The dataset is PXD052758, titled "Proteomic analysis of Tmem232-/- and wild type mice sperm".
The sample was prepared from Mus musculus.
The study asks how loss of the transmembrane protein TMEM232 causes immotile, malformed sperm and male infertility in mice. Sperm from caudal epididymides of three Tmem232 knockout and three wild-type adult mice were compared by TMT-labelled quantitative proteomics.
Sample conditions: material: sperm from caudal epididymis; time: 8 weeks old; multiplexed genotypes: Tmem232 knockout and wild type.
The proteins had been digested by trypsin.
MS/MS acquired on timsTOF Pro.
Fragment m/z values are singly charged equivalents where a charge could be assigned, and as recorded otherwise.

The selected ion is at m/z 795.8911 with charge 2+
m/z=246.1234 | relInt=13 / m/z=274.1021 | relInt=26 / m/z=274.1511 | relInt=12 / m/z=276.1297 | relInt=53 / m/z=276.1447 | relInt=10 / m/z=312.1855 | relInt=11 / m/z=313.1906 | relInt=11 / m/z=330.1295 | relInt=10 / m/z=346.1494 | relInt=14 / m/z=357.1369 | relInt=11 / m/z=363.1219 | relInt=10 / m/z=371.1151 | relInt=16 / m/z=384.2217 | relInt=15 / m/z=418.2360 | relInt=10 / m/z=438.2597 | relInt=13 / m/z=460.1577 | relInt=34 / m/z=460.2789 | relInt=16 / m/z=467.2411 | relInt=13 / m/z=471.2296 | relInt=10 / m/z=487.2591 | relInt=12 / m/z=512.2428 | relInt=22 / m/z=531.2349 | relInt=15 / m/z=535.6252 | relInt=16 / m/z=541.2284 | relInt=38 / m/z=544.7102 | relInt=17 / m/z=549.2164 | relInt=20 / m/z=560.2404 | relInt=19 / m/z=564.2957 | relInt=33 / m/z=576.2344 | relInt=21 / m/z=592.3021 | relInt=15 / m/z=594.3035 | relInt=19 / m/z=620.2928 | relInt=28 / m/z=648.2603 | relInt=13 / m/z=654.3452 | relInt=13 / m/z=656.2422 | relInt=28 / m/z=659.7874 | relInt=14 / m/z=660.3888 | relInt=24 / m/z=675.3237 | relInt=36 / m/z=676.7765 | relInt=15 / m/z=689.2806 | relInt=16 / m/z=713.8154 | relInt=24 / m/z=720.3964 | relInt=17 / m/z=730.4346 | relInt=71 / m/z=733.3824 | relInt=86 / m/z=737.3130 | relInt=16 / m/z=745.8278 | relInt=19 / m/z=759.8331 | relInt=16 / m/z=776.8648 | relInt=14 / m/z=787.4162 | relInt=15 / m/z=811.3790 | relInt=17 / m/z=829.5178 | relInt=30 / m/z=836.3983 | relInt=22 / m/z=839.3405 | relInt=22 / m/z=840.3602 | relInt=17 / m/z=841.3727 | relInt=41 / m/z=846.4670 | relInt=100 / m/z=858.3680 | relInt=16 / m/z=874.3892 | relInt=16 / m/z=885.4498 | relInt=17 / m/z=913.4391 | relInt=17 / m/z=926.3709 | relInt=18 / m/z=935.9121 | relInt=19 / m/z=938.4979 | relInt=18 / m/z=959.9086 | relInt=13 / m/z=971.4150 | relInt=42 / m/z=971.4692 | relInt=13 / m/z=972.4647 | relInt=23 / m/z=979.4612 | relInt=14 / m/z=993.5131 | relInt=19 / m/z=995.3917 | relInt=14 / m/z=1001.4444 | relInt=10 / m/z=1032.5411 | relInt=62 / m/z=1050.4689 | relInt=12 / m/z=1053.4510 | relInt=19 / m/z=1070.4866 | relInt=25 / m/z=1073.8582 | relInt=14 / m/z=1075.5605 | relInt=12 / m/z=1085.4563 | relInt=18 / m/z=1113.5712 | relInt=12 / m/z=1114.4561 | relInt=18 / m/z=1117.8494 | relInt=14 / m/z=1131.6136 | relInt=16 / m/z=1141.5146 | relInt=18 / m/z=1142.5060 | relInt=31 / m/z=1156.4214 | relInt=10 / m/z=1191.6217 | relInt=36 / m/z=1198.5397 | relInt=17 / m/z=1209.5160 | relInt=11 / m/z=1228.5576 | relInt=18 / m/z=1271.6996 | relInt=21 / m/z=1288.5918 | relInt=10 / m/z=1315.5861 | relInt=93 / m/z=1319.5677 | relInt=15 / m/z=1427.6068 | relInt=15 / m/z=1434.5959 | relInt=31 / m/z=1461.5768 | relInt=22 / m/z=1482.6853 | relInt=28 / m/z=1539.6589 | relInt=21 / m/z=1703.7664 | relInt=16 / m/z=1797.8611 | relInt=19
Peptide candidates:
  EGSDAVWLLDSGSVR	99%
Modifications: none
Theoretical neutral mass: 1589.7686 Da
Matched intensity: 20%
Backbone bonds with an ion: 7 of 14
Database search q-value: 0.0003
Observed mass: 1589.768 Da
Order not fixed by the main ion series: E1-S3, D4-A5, D10-S11, G12-R15
Explained peaks:
y4: 418.24
y6: 620.29
y7: 733.38
y8: 846.47
y9: 1032.54
y10: 1131.61
b3: 274.10
b5: 460.16
b9: 971.47
y5-18: 487.26
b4-18: 371.12
b6-18: 541.23